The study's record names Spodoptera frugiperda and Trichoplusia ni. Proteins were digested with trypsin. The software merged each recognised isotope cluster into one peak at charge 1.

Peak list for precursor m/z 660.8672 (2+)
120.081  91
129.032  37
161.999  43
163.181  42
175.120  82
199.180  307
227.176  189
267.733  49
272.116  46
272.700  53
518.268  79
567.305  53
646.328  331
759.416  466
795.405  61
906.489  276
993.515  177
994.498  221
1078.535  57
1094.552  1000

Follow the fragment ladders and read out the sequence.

Precursor m/z 660.8672 at 2+ works out to 1319.720 Da neutral mass.

y series (read from the C-terminus; start 19.018, water plus a proton):
y1 175.120: +156.102 = R
y? 518.268: +343.148 = a gap (residues unknown)
y? 646.328: +128.060 = Q
y? 759.416: +113.088 = L/I
y? 906.489: +147.073 = F
y? 993.515: +87.026 = S
y? 1094.552: +101.037 = T
Subtracting the last y ion from MH+: 226.18 = possibly L/I + L/I

Putting the steps together: <gap 226.18>TSFLQ<gap 343.148>R. This is not a full sequence. Leu and Ile weigh the same, so both are written L.

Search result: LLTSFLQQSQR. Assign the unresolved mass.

LL weighs 226.168, for the gap of 226.18.
QSQ weighs 343.149, for the gap of 343.148.
The whole peptide comes to 1319.720 Da, against 1319.720 measured.

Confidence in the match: confident, 99%
Explained peaks: y(1)+ at 175.12; y(4)+ at 518.27; y(5)+ at 646.33; y(6)+ at 759.42; y(7)+ at 906.49; y(8)+ at 993.52; y(9)+ at 1094.55; b(2)+ at 227.18; a(2)+ at 199.18; immonium F at 120.08